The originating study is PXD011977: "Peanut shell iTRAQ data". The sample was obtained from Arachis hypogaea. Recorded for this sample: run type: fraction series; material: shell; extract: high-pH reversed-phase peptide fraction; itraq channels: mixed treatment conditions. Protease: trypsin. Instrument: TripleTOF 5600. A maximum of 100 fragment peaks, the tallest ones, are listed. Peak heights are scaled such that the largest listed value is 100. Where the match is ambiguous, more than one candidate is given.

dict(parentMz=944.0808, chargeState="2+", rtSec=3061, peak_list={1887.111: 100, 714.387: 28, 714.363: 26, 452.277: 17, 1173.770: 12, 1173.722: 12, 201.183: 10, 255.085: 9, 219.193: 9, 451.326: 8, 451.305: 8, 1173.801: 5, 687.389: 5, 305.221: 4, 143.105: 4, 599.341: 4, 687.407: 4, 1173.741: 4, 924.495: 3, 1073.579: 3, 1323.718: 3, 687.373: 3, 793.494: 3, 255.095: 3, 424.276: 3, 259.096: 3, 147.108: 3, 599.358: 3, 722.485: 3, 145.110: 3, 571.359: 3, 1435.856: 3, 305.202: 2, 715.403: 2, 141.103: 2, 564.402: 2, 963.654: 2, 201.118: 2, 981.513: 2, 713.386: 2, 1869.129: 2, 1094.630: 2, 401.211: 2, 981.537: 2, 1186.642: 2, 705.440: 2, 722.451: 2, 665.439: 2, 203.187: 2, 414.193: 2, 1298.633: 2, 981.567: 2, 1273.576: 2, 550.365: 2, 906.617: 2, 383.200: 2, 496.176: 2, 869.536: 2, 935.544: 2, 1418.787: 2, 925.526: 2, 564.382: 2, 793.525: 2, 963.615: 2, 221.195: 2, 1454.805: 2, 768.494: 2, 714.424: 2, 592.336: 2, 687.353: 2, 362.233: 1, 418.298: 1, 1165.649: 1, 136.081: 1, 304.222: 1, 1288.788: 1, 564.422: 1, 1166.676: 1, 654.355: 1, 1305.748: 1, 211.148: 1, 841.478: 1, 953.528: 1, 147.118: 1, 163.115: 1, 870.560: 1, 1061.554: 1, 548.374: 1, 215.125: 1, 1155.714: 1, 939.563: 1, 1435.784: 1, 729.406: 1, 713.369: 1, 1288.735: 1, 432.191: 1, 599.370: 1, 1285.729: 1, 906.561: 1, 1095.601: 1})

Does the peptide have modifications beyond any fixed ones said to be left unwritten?
Modified: yes (an iTRAQ 8-plex tag on the N-terminus and an iTRAQ 8-plex tag on K12).

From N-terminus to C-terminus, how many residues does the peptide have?
12 residues long.

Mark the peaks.
precursor (1887.111) | b3 (714.387) | b1 (452.277) | y1 (451.326) | b2 (599.341) | y9 (1173.741) | b10 (1323.718) | y5 (793.494) | y4 (722.485) | a2 (571.359) | y11 (1435.856) | y2 (564.402) | b7 (1094.630) | b6 (981.537) | y4-NH3 (705.440) | y3 (665.439) | precursor-NH3^2 (935.544) | b11-H2O (1418.787) | y7 (963.615) | b8 (1165.649) | y10 (1288.788)

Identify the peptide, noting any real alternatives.
[+304.2054]-FFDPLGLAGTIK[+304.2054] (confidence 99%)

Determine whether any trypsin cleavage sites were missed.
None were missed.

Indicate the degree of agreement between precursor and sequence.
The computed m/z is 944.0636; the error is therefore +18.2 ppm.

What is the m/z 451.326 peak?
m/z 451.326 is labelled y1, which refers to the last residue (K), charge 1+.